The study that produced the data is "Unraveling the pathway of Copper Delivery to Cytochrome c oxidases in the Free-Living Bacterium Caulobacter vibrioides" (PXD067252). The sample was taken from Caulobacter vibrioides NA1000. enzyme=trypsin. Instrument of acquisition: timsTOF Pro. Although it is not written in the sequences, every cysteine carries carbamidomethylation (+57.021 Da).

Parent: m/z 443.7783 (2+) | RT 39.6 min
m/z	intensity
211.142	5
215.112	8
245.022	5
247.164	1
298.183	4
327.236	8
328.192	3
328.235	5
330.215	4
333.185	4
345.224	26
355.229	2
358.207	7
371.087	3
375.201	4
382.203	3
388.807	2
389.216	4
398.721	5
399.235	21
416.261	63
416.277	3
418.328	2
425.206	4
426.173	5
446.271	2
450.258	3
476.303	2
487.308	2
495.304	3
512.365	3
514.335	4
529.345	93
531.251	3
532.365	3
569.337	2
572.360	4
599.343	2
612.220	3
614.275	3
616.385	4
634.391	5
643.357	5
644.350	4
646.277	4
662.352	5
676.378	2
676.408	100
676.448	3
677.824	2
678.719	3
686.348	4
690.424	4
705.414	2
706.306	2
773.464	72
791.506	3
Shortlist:
1. LPFIAGLR (0.99)
Modified residues: none; Monoisotopic mass: 885.5436 Da; Bonds covered: 5 of 7; Protein match: ADP-heptose LPS heptosyltransferase (CCNA_01930, A0A0H3C9G5); Protein positions: 21-28; Taxon: Caulobacter vibrioides; Measured neutral mass: 885.542 Da
Fragment annotation:
| m/z | ion |
|---|---|
| 211.142 | b2+ |
| 328.192 | y3-NH3+ |
| 330.215 | a3+ |
| 345.224 | y3+ |
| 358.207 | b3+ |
| 389.216 | internal FIAG |
| 399.235 | y4-NH3+ |
| 416.261 | y4+ |
| 529.345 | y5+ |
| 676.408 | y6+ |
| 773.464 | y7+ |